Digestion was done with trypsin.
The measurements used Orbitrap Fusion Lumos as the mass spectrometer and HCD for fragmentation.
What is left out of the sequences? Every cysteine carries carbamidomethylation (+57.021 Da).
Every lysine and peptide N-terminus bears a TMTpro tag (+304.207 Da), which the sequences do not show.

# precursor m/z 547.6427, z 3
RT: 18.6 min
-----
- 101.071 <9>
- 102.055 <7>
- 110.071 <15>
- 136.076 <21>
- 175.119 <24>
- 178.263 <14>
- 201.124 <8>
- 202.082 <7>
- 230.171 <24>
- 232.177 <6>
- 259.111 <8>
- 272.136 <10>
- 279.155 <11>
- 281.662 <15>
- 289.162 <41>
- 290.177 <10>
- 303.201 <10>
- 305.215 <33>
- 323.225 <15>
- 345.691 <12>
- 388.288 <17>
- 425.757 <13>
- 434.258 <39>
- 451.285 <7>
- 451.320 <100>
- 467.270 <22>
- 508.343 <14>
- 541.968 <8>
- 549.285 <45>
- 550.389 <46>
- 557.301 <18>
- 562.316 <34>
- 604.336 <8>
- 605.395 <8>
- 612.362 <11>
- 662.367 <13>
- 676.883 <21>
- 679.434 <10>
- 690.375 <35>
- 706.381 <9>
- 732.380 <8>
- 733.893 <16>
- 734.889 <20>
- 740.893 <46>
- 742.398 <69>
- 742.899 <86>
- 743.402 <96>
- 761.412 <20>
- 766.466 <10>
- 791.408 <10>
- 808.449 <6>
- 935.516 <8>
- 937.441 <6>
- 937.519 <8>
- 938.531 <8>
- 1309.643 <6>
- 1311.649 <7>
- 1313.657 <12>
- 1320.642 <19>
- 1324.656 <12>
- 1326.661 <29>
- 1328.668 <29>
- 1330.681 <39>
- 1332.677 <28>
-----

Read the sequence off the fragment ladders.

The neutral mass is 1639.906 Da for the 3+ precursor at m/z 547.6427.

Stepping through the y ions from the C-terminus, beginning from water plus a proton (19.018):
y1 451.320: +432.302 = K(+304.21)
y2 550.389: +99.069 = V
y3 679.434: +129.045 = E
y4 766.466: +87.032 = S
Subtract the last y ion from the whole peptide (MH+): 874.45 = a gap (residues unknown)

b ions read from the N-terminal end; the starting point is a proton (1.007):
b1 434.258: +433.251 = E with the terminal +304.21
b2 562.316: +128.058 = Q
b3 690.375: +128.059 = Q
b4 761.412: +71.037 = A

b 761.412 plus y 766.466 differs from the neutral mass plus two protons by 114.04 = N

Spectrum assigned to EQQANSEVK (calc. 1639.903 Da).

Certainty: 99%
Peak identities: 101.071 [immonium Q]; 102.055 [immonium E]; 305.215 [tag ion]; 434.258 [b1]; 451.320 [y1]; 467.270 [y6-H2O 2+]; 541.968 [parent-NH3 3+]; 550.389 [y2]; 562.316 [b2]; 604.336 [y8 2+]; 679.434 [y3]; 690.375 [b3]; 743.402 [b4-H2O]; 761.412 [b4]; 766.466 [y4]